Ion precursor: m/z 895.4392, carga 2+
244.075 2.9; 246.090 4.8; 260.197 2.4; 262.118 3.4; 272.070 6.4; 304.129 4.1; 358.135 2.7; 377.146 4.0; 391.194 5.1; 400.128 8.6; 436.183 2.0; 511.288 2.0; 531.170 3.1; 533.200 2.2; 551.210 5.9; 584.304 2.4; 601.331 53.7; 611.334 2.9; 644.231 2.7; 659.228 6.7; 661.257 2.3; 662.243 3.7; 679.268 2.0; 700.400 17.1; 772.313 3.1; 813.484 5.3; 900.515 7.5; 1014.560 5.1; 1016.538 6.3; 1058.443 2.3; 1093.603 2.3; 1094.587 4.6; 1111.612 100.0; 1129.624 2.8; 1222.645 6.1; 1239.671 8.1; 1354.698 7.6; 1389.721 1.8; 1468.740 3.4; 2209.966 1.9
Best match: SSFNDQPNSIVPISER, probability 0.99
Mods: none
Calculated mass: 1788.8642 Da
Mass error: -0.2 ppm
Matched intensity: 83%
Bonds covered: 10 of 15
Source protein: Calcium-transporting ATPase 1 (PMR1, P13586)
Position in protein: 219-234
Protein's organism: Saccharomyces cerevisiae
Peak annotations: [(262.118, "int(FN)"), (304.129, "b3-H2O"), (358.135, "int(NDQ)"), (377.146, "int(FND)"), (391.194, "y3"), (436.183, "b4"), (511.288, "int(PNSIV)"), (533.200, "b5-H2O"), (551.210, "b5"), (584.304, "y5-NH3"), (601.331, "y5"), (611.334, "y11-H2O++"), (661.257, "b6-H2O"), (662.243, "b6-NH3"), (679.268, "b6"), (700.400, "y6"), (813.484, "y7"), (900.515, "y8"), (1014.560, "y9"), (1093.603, "y10-H2O"), (1094.587, "y10-NH3"), (1111.612, "y10"), (1222.645, "y11-NH3"), (1239.671, "y11"), (1354.698, "y12"), (1468.740, "y13")]

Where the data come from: Sample species: Saccharomyces cerevisiae. Experimental condition: material: affinity pull-down eluate. Proteins were digested with trypsin. Measurements were performed with Orbitrap Fusion Lumos as the instrument. These are deconvoluted peaks, so an ion of higher charge, the precursor included, can appear at its 1+ m/z.